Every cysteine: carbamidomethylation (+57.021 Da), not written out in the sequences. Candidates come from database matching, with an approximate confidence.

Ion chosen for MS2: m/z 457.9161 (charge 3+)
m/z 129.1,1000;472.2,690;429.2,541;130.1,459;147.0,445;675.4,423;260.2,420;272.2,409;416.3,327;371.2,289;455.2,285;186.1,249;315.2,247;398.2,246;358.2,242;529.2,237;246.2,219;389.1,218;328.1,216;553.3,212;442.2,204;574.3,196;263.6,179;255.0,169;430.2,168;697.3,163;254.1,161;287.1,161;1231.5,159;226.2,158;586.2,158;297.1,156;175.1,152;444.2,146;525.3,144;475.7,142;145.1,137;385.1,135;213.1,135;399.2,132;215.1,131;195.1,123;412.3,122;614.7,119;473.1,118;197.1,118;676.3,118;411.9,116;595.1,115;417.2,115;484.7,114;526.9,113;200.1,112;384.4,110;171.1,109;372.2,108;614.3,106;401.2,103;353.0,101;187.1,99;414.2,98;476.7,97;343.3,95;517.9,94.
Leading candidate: [Carbamyl]-TGRNPQTGKEIK
Certainty: 65%
Ions assigned: 147.0 (y1), 260.2 (y2), 389.1 (y3), 195.1 (y3 2+), 574.3 (y5), 675.4 (y6), 614.3 (y11 2+), 145.1 (b1), 358.2 (b3), 472.2 (b4), 697.3 (b6), 129.1 (y1-H2O), 371.2 (y3-H2O), 455.2 (b4-NH3), 444.2 (a4), 473.1 (b4 isotope), 676.3 (y6 isotope)

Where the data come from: Sampled organism(s): Escherichia coli. Recorded for this sample: material: cells. Proteins were cut into peptides with trypsin. Acquisition instrument: Orbitrap Fusion Lumos. Low-resolution MS/MS; allow 0.5 m/z on fragment masses.